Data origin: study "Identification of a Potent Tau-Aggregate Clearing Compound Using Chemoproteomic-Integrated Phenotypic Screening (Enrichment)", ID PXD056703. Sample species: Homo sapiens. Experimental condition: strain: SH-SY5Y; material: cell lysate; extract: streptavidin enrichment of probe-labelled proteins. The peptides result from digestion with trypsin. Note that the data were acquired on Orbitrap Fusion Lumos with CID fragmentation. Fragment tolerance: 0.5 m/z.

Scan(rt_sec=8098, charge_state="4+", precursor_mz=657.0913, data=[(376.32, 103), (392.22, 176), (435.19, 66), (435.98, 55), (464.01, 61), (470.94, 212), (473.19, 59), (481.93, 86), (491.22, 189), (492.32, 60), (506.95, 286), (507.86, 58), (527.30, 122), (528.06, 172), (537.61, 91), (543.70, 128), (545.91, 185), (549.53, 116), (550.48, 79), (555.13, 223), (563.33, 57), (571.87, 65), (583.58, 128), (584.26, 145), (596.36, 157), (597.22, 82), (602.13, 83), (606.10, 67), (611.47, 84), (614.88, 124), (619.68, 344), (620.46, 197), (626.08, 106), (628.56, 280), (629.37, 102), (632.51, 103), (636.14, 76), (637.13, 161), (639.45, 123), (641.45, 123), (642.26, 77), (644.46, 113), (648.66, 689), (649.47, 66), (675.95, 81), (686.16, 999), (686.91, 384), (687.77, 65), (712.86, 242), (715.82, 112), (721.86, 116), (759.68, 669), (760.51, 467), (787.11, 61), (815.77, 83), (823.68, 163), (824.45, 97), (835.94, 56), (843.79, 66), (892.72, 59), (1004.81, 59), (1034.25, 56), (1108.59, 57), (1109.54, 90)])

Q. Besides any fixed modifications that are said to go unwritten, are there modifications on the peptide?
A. Affirmative: oxidation on M13 and a TMT 6/10/11-plex tag on K21.

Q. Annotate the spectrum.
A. 376.32: y1 | 435.19: y5 2+ | 470.94: y6 2+ | 491.22: y2 | 492.32: y2 isotope | 506.95: y11 3+ | 527.30: y7 2+ | 545.91: b10-H2O 2+ | 549.53: y12 3+ | 555.13: b10 2+ | 628.56: b11 2+ | 636.14: b6 | 686.16: y10 2+ | 759.68: y11 2+ | 787.11: b14 2+ | 823.68: y12 2+ | 1108.59: b10

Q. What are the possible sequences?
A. LNHVGDWGTQFGM[Oxidation]LIAHLQDK[TMT6plex] [very high]